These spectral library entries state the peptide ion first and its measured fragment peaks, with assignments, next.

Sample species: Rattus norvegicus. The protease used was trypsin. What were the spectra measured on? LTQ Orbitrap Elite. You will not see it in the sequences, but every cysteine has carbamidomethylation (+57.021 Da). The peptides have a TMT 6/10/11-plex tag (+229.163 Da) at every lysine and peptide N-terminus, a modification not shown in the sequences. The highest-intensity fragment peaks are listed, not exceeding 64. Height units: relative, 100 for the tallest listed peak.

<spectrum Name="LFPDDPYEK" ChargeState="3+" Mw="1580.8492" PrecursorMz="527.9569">
<m_z>102.055 110.071 112.087 116.071 120.081 136.076 156.113 158.092 169.134 173.150 175.119 176.160 185.092 196.061 213.087 230.170 233.128 248.181 261.124 271.176 280.685 288.203 298.174 310.104 315.259 328.114 343.254 345.197 359.214 376.276 383.221 429.091 462.327 463.306 475.186 487.307 489.364 490.323 492.265 504.319 505.318 513.317 599.375 611.344 630.421 631.348 639.333 640.345 650.376 667.385 668.382 701.410 702.402 711.382 740.382 745.453 765.436 768.376 799.428 817.365 817.429 897.461 898.444 900.456</m_z>
<ab>10 7 5 5 22 26 3 9 4 4 33 7 9 7 11 57 31 5 7 7 4 38 4 4 17 22 65 12 4 74 9 7 9 4 4 16 6 86 13 4 100 6 4 4 5 4 16 5 4 4 61 4 28 14 9 5 13 26 5 5 80 6 14 15</ab>
<label>"Imm-E" "" "" "" "Imm-F" "Imm-Y" "" "" "" "" "" "" "int(PD-CO)" "" "int(PD)" "whole tag" "int(PY-CO)" "" "int(PY)" "" "" "" "" "" "a1" "int(PDD)" "b1" "" "" "y1" "y4++" "" "a2" "" "int(FPDD)" "y2-H2O" "" "b2" "" "" "y2" "" "" "" "" "" "" "" "y3-H2O" "" "y3" "" "b4" "" "" "" "y4" "" "" "" "b5" "" "" ""</label>
</spectrum>
Estimated probability: 0.99

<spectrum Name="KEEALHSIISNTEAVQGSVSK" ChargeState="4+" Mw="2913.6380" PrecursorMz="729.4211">
<m_z>101.071 102.055 110.071 120.081 136.076 175.119 186.087 228.134 230.170 255.109 302.134 376.276 389.569 390.200 408.742 412.576 418.580 446.943 450.271 456.275 463.308 493.970 515.321 516.976 522.980 554.990 560.994 561.328 562.376 569.853 575.315 580.003 583.850 588.673 594.677 618.361 622.685 627.366 631.687 637.691 649.408 655.365 655.697 661.370 669.911 674.903 683.909 688.420 706.430 740.451 774.961 783.966 816.479 817.463 834.489 840.987 882.506 891.513 933.559 947.529 956.033 991.552 1029.635 1041.588</m_z>
<ab>14 7 13 7 6 6 8 10 31 6 6 44 8 6 9 12 32 11 13 13 100 14 12 9 8 12 10 13 25 7 5 7 29 35 26 18 6 62 12 15 23 7 11 14 8 29 41 6 86 39 9 14 6 18 37 15 11 7 8 8 17 17 9 5</ab>
<label>"Imm-Q" "Imm-E" "Imm-H" "" "" "" "int(QG)" "int(VQ)" "whole tag" "" "int(TEA)" "y1" "b6+++" "" "y6-H2O++" "" "b7+++" "" "b4-NH3++" "b8+++" "y2" "b9+++" "b5++" "" "b10+++" "" "b11+++" "b11+++ isotope" "y3" "" "" "" "b6++" "" "b12+++" "b7-H2O++" "" "b7++" "" "b13+++" "y4" "" "" "b14+++" "" "b8-H2O++" "b8++" "y5-H2O" "y5" "b9++" "b10-H2O++" "b10++" "y6-H2O" "y6-NH3" "y6" "b11++" "b12-H2O++" "b12++" "y7" "b13-NH3++" "b13++" "b14++" "b5" ""</label>
</spectrum>
Estimated probability: 0.99

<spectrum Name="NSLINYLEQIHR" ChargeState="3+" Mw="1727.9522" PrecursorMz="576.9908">
<m_z>102.055 104.053 110.071 120.081 133.043 136.076 158.092 175.119 215.635 228.134 230.170 249.159 250.118 252.146 294.681 295.151 312.178 318.145 331.218 332.679 344.213 346.175 371.192 376.276 403.251 408.235 413.234 425.262 429.090 430.286 431.245 491.303 516.334 526.319 536.294 543.327 544.329 553.321 588.356 591.334 629.418 645.376 646.414 647.326 657.414 664.351 665.344 674.364 674.410 682.364 692.384 771.456 777.474 778.425 792.445 795.447 805.469 806.453 906.526 934.517 936.506 958.510 1055.530 1072.554</m_z>
<ab>4 9 15 22 13 100 4 35 4 5 19 4 10 7 10 13 15 9 16 3 10 4 3 22 7 4 7 14 3 30 60 8 18 9 6 4 98 24 13 5 4 15 5 3 45 9 4 7 5 54 20 62 5 4 7 28 10 5 8 13 6 14 4 12</ab>
<label>"Imm-E" "" "Imm-H" "" "" "Imm-Y" "y1-NH3" "y1" "" "int(IN)" "whole tag" "" "" "" "" "y2-NH3" "y2" "" "" "y5-H2O++" "b1" "" "int(LEQ)" "" "a2" "y3-NH3" "b2-H2O" "y3" "" "" "b2" "" "a3" "b3-H2O" "y4-NH3" "" "b3" "y4" "" "" "a4" "" "" "" "b4" "y5-H2O" "" "" "" "y5" "" "b5" "" "y6-NH3" "" "y6" "" "" "a6" "b6" "" "y7" "y8-NH3" "y8"</label>
</spectrum>
Estimated probability: 0.99

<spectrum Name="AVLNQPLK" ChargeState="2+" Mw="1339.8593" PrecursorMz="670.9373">
<m_z>110.071 120.081 136.076 173.150 175.119 175.156 176.160 186.153 188.160 229.166 230.170 273.212 301.207 301.243 315.259 329.239 330.270 343.254 351.239 361.210 372.281 376.276 400.276 433.297 442.310 456.308 485.365 489.360 492.303 506.317 513.360 585.410 586.413 599.409 606.366 627.403 634.376 639.339 644.430 658.360 662.425 696.464 697.444 705.435 714.471 727.466 755.462 811.487 828.514 847.509 910.418 941.598 965.601 996.555 1010.575 1040.667 1111.707 1166.728 1168.728 1180.683 1181.681 1182.769 1183.756 1185.754</m_z>
<ab>3 3 5 4 4 3 5 3 6 4 100 14 41 5 7 9 3 10 7 3 16 48 46 7 7 5 5 6 5 4 20 3 63 4 5 27 4 8 10 4 13 3 8 3 8 11 29 3 15 7 4 15 4 6 3 8 5 3 4 5 7 7 16 15</ab>
<label>"" "" "" "" "" "" "" "" "" "" "whole tag" "a1" "b1" "" "" "" "" "" "" "" "a2" "y1" "b2" "" "" "" "a3" "y2" "" "" "b3" "" "y3" "a4" "" "b4" "" "" "" "" "parent-NH3++" "y4-H2O" "y4-NH3" "" "y4" "a5" "b5" "y5-NH3" "y5" "" "" "y6" "b7" "" "" "y7" "" "" "" "" "" "" "" ""</label>
</spectrum>
Estimated probability: 0.99

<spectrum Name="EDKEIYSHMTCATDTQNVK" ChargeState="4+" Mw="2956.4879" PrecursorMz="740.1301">
<m_z>101.071 102.054 110.071 136.076 175.119 176.160 217.082 230.170 272.171 376.276 474.240 475.344 478.267 480.772 481.595 485.331 487.598 531.281 537.315 558.957 564.961 581.964 588.302 589.387 602.967 608.972 612.301 613.384 613.882 618.303 618.847 641.984 642.318 648.368 653.359 657.337 658.341 662.363 666.331 667.346 669.665 669.996 690.339 699.343 700.422 707.331 708.005 708.349 714.007 716.895 717.443 718.457 722.391 730.894 747.694 796.413 818.493 837.930 846.936 912.955 933.520 1034.565 1322.721 1323.730</m_z>
<ab>9 12 81 15 22 7 9 70 8 100 9 37 14 13 13 7 21 7 13 26 23 13 11 54 10 17 10 8 13 20 23 9 12 9 16 12 47 71 8 19 8 14 28 12 14 20 15 8 19 35 23 7 9 51 8 19 17 9 16 8 15 9 7 10</ab>
<label>"Imm-Q" "Imm-E" "Imm-H" "Imm-Y" "" "" "int(TD)" "whole tag" "" "y1" "b2" "y2" "" "b4++" "" "" "b8+++" "b9+++" "b5++" "" "b10+++" "" "" "y3" "" "" "" "" "" "b11+++" "b6++" "b12+++" "b12+++ isotope" "" "b7-H2O++" "" "" "b7++" "" "" "" "" "" "" "y4-NH3" "" "" "" "b14+++" "" "y4" "" "" "b8++" "b15+++" "b9++" "y5" "b10-H2O++" "b10++" "" "y6" "y7" "" "b7"</label>
</spectrum>
Estimated probability: 0.99